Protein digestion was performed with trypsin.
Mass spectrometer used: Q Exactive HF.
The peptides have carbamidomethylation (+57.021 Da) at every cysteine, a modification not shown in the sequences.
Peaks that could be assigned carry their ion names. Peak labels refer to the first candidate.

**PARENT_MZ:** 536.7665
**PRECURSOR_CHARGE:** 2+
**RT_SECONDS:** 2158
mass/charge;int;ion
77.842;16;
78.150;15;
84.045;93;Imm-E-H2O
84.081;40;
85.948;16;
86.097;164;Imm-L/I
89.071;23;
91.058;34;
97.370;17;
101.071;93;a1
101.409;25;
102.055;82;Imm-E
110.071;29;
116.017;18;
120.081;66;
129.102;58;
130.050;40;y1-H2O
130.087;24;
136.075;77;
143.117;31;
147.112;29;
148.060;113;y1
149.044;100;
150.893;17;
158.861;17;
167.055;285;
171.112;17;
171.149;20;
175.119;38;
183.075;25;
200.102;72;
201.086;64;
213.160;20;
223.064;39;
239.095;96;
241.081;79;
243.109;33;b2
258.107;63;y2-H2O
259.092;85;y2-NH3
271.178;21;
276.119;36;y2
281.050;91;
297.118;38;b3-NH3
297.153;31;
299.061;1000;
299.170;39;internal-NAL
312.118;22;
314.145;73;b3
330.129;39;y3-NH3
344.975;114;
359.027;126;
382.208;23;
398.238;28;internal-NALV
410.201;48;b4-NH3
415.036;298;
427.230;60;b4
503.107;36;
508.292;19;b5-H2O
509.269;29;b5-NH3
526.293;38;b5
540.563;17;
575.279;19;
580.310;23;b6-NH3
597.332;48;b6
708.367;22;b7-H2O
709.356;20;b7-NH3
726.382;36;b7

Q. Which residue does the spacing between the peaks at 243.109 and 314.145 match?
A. A residue mass of 71.037, that of alanine (A), matches the observed gap of 71.036.

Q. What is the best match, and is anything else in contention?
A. QNALVAEAQE
Confidence: 0.99